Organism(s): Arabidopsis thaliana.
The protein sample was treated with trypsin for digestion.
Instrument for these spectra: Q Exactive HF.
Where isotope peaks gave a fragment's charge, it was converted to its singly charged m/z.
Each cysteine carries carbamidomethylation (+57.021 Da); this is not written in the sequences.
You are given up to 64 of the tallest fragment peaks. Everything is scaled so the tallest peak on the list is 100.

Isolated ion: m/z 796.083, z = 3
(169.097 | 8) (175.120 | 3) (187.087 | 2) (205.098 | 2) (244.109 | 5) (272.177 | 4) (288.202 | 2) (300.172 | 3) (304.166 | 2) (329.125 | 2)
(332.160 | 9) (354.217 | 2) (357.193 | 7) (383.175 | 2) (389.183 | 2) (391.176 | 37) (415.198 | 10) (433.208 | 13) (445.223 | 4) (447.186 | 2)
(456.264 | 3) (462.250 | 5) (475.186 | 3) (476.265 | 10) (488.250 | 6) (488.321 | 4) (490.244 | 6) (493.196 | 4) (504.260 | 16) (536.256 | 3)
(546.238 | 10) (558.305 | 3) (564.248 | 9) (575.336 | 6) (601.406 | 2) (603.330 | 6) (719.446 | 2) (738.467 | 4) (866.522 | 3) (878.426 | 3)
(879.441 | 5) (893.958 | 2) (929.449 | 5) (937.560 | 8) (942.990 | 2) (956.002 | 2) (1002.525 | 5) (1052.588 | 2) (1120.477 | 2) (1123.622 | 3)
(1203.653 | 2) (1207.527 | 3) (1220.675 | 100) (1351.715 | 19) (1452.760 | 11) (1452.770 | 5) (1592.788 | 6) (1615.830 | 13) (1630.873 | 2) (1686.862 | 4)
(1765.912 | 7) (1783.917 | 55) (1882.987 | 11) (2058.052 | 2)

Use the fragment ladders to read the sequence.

Precursor m/z = 796.083, charge = 3+, neutral mass = 2385.227 Da.

y series, C-terminal end first, starting from the mass of water plus a proton (19.018):
y1 175.120: +156.102 = R
y2 288.202: +113.082 = L/I
y4 488.321: +200.119 = maybe L/I + S, or T + V; order not shown
y5 601.406: +113.085 = L/I
y6 738.467: +137.061 = H
y7 866.522: +128.055 = Q
y8 937.560: +71.038 = A
y9 1052.588: +115.028 = D
y10 1123.622: +71.034 = A
y11 1220.675: +97.053 = P
y12 1351.715: +131.040 = M
y13 1452.760: +101.045 = T
y14 1615.830: +163.070 = Y
y15 1686.862: +71.032 = A
y16 1783.917: +97.055 = P
y17 1882.987: +99.070 = V
Delta (MH+ - last y): 503.25 = an unassigned stretch

Reading the b ions from the N-terminus, with a proton (1.007) as the start:
b2 205.098: +204.091 = maybe F + G; order not shown
b3 391.176: +186.078 = W
b4 504.260: +113.084 = L/I
b5 603.330: +99.070 = V

So far the sequence reads (204.091 Da)WLVPAYTMPADAQHL(200.119 Da)LR, with masses in place of the unread parts. L stands for leucine or isoleucine, which have the same mass.

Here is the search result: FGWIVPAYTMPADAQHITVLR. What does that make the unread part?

FG accounts for the 204.091 gap (calc. 204.090).
TV accounts for the 200.119 gap (calc. 200.116).
The whole peptide comes to 2385.230 Da, against 2385.227 measured.

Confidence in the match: confident
Peaks accounted for: int PA = 169.10, y1 = 175.12, b2-H2O = 187.09, b2 = 205.10, int GW = 244.11, int WI-CO = 272.18, y2 = 288.20, int WI = 300.17, int PAY = 332.16, int GWI = 357.19, b3 = 391.18, int PAYT = 433.21, int GWIV = 456.26, a4 = 476.27, y4 = 488.32, b4 = 504.26, int PAYTM = 564.25, a5 = 575.34, y5 = 601.41, b5 = 603.33, y6 = 738.47, y7 = 866.52, y8 = 937.56, y9 = 1052.59, y10 = 1123.62, y11-NH3 = 1203.65, y11 = 1220.68, y12 = 1351.72, y13 = 1452.76, y14 = 1615.83, y15 = 1686.86, y16-H2O = 1765.91, y16 = 1783.92, y17 = 1882.99